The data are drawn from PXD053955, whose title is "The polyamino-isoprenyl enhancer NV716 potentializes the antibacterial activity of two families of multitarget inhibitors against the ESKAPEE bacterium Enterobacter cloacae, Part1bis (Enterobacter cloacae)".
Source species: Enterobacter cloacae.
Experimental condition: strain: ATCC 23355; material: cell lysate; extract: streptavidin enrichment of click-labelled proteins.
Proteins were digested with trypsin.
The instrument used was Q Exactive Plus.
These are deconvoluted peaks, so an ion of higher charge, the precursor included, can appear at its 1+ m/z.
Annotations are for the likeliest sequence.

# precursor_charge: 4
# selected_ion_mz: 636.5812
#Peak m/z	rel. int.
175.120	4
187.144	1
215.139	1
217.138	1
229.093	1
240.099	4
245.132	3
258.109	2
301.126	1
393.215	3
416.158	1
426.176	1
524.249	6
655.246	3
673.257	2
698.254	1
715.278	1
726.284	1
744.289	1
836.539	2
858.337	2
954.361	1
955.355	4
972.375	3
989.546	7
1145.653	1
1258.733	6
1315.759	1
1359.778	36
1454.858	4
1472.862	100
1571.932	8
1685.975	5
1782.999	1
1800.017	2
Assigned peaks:
y(1): 175.120
internal LT-28: 187.144
internal LT: 215.139
internal NN: 229.093
b(2)-18: 240.099
b(2): 258.109
internal WND: 416.158
b(3)-18: 426.176
y(4): 524.249
b(5)-18: 655.246
b(5): 673.257
b(6)-18: 726.284
b(7): 858.337
b(8)-17: 955.355
b(8): 972.375
y(9): 989.546
y(10): 1145.653
y(11): 1258.733
y(12): 1359.778
y(13)-18: 1454.858
y(13): 1472.862
y(14): 1571.932
y(15): 1685.975
y(16)-17: 1782.999
y(16): 1800.017
Peptide: EQWNDANNVLTLRPGVVIGYER (possible); EQWNDANNVLTIRPGVVIGYER (possible)